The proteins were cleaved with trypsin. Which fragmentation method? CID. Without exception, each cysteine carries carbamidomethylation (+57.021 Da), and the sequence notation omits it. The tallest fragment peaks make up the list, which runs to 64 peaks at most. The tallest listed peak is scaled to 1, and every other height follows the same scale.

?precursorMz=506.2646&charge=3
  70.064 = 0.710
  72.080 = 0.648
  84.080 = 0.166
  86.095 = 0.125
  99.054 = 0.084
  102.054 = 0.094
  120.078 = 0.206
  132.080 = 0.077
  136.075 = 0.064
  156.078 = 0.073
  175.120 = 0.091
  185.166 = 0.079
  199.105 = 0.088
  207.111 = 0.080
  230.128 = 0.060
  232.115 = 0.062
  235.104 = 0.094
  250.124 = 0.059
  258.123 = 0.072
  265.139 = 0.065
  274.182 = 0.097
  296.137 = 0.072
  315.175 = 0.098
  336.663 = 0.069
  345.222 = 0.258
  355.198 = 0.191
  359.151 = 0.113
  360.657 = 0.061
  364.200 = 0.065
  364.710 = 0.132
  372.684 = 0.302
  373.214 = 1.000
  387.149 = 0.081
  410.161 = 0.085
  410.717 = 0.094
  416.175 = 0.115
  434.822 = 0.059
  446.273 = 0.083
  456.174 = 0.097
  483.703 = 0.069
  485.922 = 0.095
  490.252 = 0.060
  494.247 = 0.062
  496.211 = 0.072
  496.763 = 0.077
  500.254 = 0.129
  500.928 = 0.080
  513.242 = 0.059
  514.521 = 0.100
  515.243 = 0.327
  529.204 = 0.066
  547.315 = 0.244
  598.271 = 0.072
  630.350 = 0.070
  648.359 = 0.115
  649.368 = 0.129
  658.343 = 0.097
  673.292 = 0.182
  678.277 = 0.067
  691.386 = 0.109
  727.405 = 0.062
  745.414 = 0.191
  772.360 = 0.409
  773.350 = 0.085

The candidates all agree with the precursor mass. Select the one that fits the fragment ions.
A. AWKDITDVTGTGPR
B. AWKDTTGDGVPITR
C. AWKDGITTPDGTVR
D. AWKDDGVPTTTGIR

The answer is AWKDDGVPTTTGIR, option D. Looking at matched b and y ions, we get 2 for A, 2 for B, 2 for C and 10 for D.

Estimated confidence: secure
Assigned peaks: 70.064 = imm(P), 72.080 = imm(V), 84.080 = imm(K-NH3), 86.095 = imm(L/I), 175.120 = y(1), 199.105 = internal PT, 230.128 = a(2), 258.123 = b(2), 345.222 = y(3), 355.198 = internal GVPT, 373.214 = y(7)++, 387.149 = internal DDGV, 416.175 = internal KDDG, 446.273 = y(4), 500.254 = precursor-H2O+++, 547.315 = y(5), 598.271 = b(5)-H2O, 630.350 = y(6)-H2O, 648.359 = y(6), 673.292 = b(6), 727.405 = y(7)-H2O, 745.414 = y(7), 772.360 = b(7)